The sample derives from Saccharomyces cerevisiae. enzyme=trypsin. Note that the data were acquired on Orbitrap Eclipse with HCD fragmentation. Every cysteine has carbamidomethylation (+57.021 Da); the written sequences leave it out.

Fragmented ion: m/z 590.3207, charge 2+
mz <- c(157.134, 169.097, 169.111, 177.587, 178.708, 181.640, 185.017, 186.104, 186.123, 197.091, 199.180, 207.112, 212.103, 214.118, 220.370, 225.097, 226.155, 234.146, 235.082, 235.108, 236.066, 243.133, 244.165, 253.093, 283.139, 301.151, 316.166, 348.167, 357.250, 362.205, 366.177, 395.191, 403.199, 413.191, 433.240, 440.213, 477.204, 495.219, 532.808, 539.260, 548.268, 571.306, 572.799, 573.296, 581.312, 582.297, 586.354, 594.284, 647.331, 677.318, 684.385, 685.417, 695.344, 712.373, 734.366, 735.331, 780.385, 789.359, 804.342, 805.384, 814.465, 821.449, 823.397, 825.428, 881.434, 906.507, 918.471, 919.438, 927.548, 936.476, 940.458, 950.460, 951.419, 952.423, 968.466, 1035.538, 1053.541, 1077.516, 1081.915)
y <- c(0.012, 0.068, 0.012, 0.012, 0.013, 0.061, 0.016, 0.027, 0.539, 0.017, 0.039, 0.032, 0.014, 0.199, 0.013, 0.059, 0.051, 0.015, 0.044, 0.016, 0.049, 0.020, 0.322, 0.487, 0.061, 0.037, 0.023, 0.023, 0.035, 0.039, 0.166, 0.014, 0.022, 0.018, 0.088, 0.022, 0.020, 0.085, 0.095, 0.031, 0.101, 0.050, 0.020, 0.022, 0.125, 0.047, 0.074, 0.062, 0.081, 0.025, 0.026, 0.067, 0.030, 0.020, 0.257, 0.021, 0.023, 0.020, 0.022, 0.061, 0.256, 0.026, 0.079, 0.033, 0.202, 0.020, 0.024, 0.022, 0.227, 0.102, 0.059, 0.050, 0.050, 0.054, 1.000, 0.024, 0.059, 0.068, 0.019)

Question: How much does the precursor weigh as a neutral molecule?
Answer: By the relation M = (m/z − 1.00728) × 2, M is 1178.627 Da.

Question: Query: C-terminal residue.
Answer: K (lysine).

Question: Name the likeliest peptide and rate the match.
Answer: DHIEVTQLPK, confident

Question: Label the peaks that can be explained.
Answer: a2 (225.097) | y2-18 (226.155) | b2-18 (235.082) | y2 (244.165) | b2 (253.093) | b6^2 (348.167) | y3 (357.250) | b3 (366.177) | b7-18^2 (403.199) | b4-18 (477.204) | b4 (495.219) | y9^2 (532.808) | precursor-18^2 (581.312) | y5 (586.354) | b5 (594.284) | b6-18 (677.318) | y6 (685.417) | b7-18 (805.384) | y7 (814.465) | b7 (823.397) | b8-18 (918.471) | y8 (927.548) | b8 (936.476)
Probably co-isolated: NVSFSVDAQSK/2 at m/z 591.29, with b2 (214.118) | y2 (234.146) | b3 (301.151) | y3 (362.205) | y4 (433.240) | y5 (548.268) | y6 (647.331) | y7 (734.366) | y8 (881.434) | y9 (968.466)